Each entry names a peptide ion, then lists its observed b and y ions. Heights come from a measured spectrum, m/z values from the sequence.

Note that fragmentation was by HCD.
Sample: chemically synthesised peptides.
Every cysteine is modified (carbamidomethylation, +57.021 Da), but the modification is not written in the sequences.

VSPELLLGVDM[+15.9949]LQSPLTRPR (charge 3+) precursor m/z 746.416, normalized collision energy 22
175.12 [4] <y1+> | 187.11 [28] <b2+> | 413.20 [4] <b4+> | 526.29 [11] <b5+> | 607.84 [4] <y10++>
639.37 [16] <b6+> | 665.35 [8] <y11++> | 714.89 [16] <y12++> | 743.40 [100] <y13++> | 752.46 [16] <b7+>
799.94 [46] <y14++> | 856.48 [37] <y15++> | 913.02 [24] <y16++> | 977.54 [6] <y17++> | 1026.07 [52] <y18++>
1069.59 [6] <y19++>

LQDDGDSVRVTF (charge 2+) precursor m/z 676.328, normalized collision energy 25
166.09 [8] <y1+> | 242.15 [100] <b2+> | 267.13 [20] <y2+> | 357.18 [18] <b3+> | 366.20 [3] <y3+>
412.22 [1] <y7++> | 472.20 [10] <b4+> | 493.73 [5] <b9++> | 498.24 [1] <y9++> | 522.30 [18] <y4+>
529.23 [2] <b5+> | 543.26 [9] <b10++> | 555.76 [1] <y10++> | 593.79 [22] <b11++> | 619.79 [20] <y11++>
621.37 [6] <y5+> | 644.25 [5] <b6+> | 708.40 [16] <y6+> | 731.28 [1] <b7+> | 823.43 [5] <y7+>
830.35 [2] <b8+> | 880.45 [19] <y8+> | 986.45 [4] <b9+> | 995.48 [16] <y9+> | 1085.52 [8] <b10+>
1110.51 [89] <y10+> | 1186.57 [2] <b11+> | 1238.56 [3] <y11+>

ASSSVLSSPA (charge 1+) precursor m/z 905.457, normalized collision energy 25
159.08 [1] <b2+> | 187.11 [36] <y2+> | 246.11 [2] <b3+> | 274.14 [22] <y3+> | 333.14 [7] <b4+>
361.17 [10] <y4+> | 432.21 [61] <b5+> | 474.26 [56] <y5+> | 545.29 [80] <b6+> | 573.32 [10] <y6+>
632.33 [44] <b7+> | 660.36 [2] <y7+> | 719.36 [100] <b8+> | 747.39 [3] <y8+> | 816.41 [4] <b9+>

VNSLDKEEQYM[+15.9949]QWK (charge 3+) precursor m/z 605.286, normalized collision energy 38
147.11 [82] <y1+> | 214.12 [99] <b2+> | 301.15 [21] <b3+> | 333.19 [100] <y2+> | 461.25 [31] <y3+>
529.26 [5] <b5+> | 608.29 [48] <y4+> | 643.30 [28] <y9++> | 700.81 [15] <y10++> | 757.35 [6] <y11++>
771.35 [53] <y5+> | 786.40 [6] <b7+> | 800.87 [16] <y12++> | 857.89 [11] <y13++> | 899.41 [31] <y6+>
915.44 [6] <b8+> | 1028.45 [28] <y7+> | 1157.49 [33] <y8+> | 1285.59 [10] <y9+> | 1400.62 [13] <y10+>

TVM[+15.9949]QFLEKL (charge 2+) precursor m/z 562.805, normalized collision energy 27
132.10 [6] <y1+> | 201.12 [38] <b2+> | 260.20 [25] <y2+> | 348.16 [13] <b3+> | 389.24 [13] <y3+>
462.75 [33] <y7++> | 476.22 [5] <b4+> | 497.26 [1] <b8++> | 502.32 [13] <y4+> | 512.28 [11] <y8++>
623.29 [9] <b5+> | 649.39 [16] <y5+> | 736.37 [6] <b6+> | 777.45 [21] <y6+> | 865.41 [8] <b7+>
924.49 [100] <y7+> | 1023.55 [5] <y8+>